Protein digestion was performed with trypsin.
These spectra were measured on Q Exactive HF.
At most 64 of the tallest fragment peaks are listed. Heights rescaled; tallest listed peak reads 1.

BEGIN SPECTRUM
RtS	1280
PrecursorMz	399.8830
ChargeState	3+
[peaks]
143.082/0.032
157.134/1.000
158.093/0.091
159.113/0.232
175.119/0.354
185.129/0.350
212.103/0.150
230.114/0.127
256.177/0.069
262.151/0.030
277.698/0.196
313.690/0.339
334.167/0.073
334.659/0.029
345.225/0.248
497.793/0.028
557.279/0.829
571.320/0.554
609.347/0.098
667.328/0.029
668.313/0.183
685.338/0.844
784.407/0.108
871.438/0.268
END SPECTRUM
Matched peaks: y_1 175.119, y_2 262.151, y_5 557.279, y_6 685.338, y_7 784.407, y_8 871.438, b_2 185.129, y_1-NH3 158.093, y_6-H2O 667.328, y_6-NH3 668.313, y_6-H2O(2+) 334.167, y_6-NH3(2+) 334.659, a_2 157.134, internal AA 143.082, internal AAS-H2O 212.103, internal AAS 230.114
Assignment: ALAASVQGTHSR
How sure: 99%
Error: +0.8 ppm; Matched intensity: 72%; Order not shown by the fragments: A1-L2, G8-H10